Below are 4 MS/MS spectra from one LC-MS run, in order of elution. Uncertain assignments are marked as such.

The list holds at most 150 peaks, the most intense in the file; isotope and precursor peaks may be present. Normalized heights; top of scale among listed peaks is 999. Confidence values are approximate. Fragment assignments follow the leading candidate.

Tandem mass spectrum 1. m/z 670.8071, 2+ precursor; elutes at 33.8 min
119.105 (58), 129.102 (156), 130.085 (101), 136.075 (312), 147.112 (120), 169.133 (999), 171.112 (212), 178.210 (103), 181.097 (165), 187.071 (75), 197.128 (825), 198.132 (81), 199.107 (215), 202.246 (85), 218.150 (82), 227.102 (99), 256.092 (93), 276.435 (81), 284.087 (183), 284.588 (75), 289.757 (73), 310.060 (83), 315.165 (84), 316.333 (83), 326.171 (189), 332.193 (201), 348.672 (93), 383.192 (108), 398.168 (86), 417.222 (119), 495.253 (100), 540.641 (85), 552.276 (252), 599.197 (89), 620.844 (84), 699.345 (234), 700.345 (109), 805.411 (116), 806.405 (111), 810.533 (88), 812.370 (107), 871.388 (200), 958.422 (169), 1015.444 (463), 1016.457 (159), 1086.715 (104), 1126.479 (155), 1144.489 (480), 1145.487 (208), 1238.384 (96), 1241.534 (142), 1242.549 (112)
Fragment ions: 129.102: y1-H2O | 130.085: y1-NH3 | 136.075: imm(Y) | 147.112: y1 | 169.133: a2 | 187.071: EG internal | 197.128: b2 | 198.132: b2 isotope | 218.150: y2 | 315.165: y3-NH3 | 326.171: b3 | 332.193: y3 | 383.192: b4 | 495.253: y4 | 552.276: y5 | 699.345: y6 | 700.345: y6 isotope | 871.388: y8 | 958.422: y9 | 1015.444: y10 | 1126.479: y11-H2O | 1144.489: y11 | 1145.487: y11 isotope
Sequence: [Delta:H(2)C(2)]-VAEGSGDFGYNAK (0.70)

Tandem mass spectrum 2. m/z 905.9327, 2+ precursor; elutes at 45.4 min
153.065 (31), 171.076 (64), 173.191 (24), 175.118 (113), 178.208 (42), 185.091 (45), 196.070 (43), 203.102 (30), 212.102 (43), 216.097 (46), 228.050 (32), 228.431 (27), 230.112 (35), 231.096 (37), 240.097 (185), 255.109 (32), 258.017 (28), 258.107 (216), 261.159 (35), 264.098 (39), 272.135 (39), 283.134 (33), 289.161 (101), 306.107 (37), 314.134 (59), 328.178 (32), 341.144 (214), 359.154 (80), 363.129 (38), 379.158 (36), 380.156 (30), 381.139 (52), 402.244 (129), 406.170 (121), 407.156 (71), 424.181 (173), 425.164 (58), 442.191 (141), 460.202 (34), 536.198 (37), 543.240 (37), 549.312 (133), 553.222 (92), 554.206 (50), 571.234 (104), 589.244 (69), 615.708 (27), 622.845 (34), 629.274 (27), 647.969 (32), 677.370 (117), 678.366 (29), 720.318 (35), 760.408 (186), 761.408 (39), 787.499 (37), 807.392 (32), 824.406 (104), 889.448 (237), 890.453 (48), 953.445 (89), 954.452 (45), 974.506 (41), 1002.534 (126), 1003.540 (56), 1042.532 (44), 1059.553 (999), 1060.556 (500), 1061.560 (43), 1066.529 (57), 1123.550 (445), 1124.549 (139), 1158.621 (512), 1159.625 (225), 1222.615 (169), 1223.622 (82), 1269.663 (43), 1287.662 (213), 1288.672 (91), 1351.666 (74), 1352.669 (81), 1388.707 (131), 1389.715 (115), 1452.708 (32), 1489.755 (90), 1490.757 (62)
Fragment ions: 175.118: y1 | 230.112: a2 | 240.097: b2-H2O | 258.107: b2 | 272.135: y2-NH3 | 289.161: y2 | 341.144: b3-H2O | 359.154: b3 | 402.244: y3 | 442.191: b4-H2O | 460.202: b4 | 549.312: y4 | 571.234: b5-H2O | 589.244: b5 | 677.370: y5 | 760.408: y6-CH4SO | 761.408: y6-CH4SO isotope | 824.406: y6 | 889.448: y7-CH4SO | 890.453: y7-CH4SO isotope | 953.445: y7 | 954.452: y7 isotope | 1002.534: y8-CH4SO | 1003.540: y8-CH4SO isotope | 1059.553: y9-CH4SO | 1060.556: y9-CH4SO isotope | 1061.560: y9-CH4SO 2nd isotope | 1066.529: y8 | 1123.550: y9 | 1124.549: y9 isotope | 1158.621: y10-CH4SO | 1159.625: y10-CH4SO isotope | 1222.615: y10 | 1223.622: y10 isotope | 1287.662: y11-CH4SO | 1288.672: y11-CH4SO isotope | 1351.666: y11 | 1352.669: y11 isotope | 1388.707: y12-CH4SO | 1389.715: y12-CH4SO isotope | 1452.708: y12 | 1489.755: y13-CH4SO | 1490.757: y13-CH4SO isotope
Sequence: [Acetyl]-TNTTEVGLEM[Oxidation]QFLNR (0.90)
Calculated monoisotopic mass: 1809.8567 Da
Backbone bonds with an ion: 13 of 14
Taxon: Flavobacterium johnsoniae
Order not shown by the fragments: T1-N2

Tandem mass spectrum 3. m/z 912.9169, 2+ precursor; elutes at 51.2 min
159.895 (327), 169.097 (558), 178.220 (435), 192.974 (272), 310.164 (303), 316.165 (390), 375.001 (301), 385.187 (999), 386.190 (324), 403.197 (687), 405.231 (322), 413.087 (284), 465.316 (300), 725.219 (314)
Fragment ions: nothing assigned
Sequence: unidentified

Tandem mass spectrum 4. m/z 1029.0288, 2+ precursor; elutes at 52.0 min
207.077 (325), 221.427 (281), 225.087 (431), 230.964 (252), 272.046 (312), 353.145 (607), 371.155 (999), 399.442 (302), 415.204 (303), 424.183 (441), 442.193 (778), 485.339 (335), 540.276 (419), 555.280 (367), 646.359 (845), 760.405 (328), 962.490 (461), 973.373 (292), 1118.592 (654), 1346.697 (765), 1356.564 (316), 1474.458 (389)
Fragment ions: 225.087: b2-H2O | 353.145: b3-H2O | 371.155: b3 | 424.183: b4-H2O | 442.193: b4 | 555.280: b5 | 646.359: y6 | 760.405: y7 | 962.490: y9 | 1118.592: y11 | 1346.697: y13
Sequence: [Acetyl]-EAQALGVLDGVTTNPSLMAK (0.35)

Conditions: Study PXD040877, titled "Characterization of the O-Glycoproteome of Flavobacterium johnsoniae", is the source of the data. Biological source: Flavobacterium johnsoniae UW101. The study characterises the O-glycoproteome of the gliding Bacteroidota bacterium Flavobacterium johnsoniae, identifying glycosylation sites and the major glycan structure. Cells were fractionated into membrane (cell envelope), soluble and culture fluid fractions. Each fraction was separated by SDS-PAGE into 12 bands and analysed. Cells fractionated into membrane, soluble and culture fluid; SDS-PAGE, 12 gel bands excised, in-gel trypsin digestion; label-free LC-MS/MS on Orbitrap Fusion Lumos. The sample: strain: UW101; extract: SDS-PAGE gel bands, trypsin digest. Digestion was done with trypsin. Measurements were performed with Orbitrap Fusion Lumos as the instrument.